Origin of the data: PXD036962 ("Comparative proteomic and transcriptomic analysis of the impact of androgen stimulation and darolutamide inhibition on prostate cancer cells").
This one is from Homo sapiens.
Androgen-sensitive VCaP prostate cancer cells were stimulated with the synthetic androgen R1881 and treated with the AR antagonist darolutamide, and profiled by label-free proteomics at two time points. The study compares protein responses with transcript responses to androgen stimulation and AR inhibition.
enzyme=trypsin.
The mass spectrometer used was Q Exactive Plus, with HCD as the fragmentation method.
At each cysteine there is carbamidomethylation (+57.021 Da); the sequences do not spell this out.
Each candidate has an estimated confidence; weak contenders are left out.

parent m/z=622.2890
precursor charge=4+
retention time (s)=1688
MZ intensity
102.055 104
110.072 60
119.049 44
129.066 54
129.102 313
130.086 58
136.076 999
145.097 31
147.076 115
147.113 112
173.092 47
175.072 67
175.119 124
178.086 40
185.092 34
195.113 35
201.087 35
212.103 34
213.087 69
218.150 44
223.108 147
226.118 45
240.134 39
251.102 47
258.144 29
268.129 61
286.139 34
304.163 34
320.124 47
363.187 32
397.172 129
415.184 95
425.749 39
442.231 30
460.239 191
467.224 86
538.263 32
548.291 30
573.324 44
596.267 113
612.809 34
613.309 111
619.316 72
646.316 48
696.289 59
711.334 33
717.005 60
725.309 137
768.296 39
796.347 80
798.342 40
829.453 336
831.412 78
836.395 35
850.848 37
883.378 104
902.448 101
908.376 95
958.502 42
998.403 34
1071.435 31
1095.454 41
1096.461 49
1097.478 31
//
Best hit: SSYPDHKEGEDPNKAEELPSEK [0.90]
PTMs: none | Molecular formula: C105H160N28O42 | Precursor mass error: +1.0 ppm | Bond coverage: 10 of 21 | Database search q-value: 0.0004 | Protein: Cytoplasmic 60S subunit biogenesis factor ZNF622 (ZNF622, Q969S3) | Protein positions: 351-372 | Observed mass: 2485.127 Da | Stretches of unproven order: P4-D5, H6-K7, E8-K14, S20-E21
Peak labels: y1 (147.113) | y3 (363.187) | y4 (460.239) | y5 (573.324) | y7 (831.412) | y8 (902.448) | y15++ (836.395) | y17+++ (646.316) | y19+++ (717.005) | b2 (175.072) | y1-H2O (129.102) | y1-NH3 (130.086) | y2-H2O (258.144) | y3-H2O++ (173.092) | y4-H2O (442.231) | y11-NH3++ (612.809) | b3-H2O (320.124) | b7-NH3 (798.342) | b20-NH3++ (1097.478) | a2 (147.076) | int. PS (185.092) | int. AE (201.087) | int. PN (212.103) | int. PD (213.087) | Imm-E (102.055) | Imm-H (110.072) | Imm-Y (136.076)
Likely interfering peptide: YSNKDCPDSAEEYER [z=3] - y1 (175.119) | b2 (251.102) | y2 (304.163) | y3 (467.224) | y4 (596.267) | y5 (725.309) | b6 (768.296) | y6 (796.347) | y7 (883.378) | y8 (998.403) | y9 (1095.454)